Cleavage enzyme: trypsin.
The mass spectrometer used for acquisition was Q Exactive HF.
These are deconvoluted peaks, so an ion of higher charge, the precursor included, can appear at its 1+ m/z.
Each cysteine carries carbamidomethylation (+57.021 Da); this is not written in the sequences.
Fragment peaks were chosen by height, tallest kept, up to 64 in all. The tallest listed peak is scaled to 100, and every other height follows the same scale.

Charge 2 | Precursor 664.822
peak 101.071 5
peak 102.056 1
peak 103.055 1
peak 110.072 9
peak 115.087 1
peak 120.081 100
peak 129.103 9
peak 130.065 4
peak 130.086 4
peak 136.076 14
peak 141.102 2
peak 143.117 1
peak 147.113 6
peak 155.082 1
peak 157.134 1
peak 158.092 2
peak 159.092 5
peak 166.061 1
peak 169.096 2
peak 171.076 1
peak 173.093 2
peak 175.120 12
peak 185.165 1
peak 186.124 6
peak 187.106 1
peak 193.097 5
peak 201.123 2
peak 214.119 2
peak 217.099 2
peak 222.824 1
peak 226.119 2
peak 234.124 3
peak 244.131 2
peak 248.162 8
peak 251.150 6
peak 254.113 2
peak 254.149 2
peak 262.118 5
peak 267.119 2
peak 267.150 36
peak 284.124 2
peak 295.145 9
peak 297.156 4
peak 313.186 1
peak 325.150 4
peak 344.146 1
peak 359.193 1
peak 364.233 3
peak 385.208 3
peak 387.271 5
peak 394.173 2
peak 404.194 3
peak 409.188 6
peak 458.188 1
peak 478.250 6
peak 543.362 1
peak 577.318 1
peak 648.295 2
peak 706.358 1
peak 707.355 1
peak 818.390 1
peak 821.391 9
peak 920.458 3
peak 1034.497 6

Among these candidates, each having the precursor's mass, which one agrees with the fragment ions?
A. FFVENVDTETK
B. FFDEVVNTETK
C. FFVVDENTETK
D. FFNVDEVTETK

Candidate D. Ion types: b and y; matched: 5 for A, 5 for B, 5 for C and 10 for D.

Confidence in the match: 99%
Marked peaks:
| m/z | ion |
|---|---|
| 147.11 | y_1 |
| 248.16 | y_2 |
| 478.25 | y_4 |
| 577.32 | y_5 |
| 706.36 | y_6 |
| 821.39 | y_7 |
| 920.46 | y_8 |
| 1034.50 | y_9 |
| 295.15 | b_2 |
| 409.19 | b_3 |
| 129.10 | y_1-H2O |
| 130.09 | y_1-NH3 |
| 359.19 | y_3-H2O |
| 267.15 | a_2 |
| 186.12 | internal-NV-CO |
| 201.12 | internal-VT |
| 214.12 | internal-NV |
| 234.12 | internal-FN-CO |
| 262.12 | internal-FN |
| 344.15 | internal-VDE |
| 458.19 | internal-NVDE |
| 102.06 | imm. E |
| 120.08 | imm. F |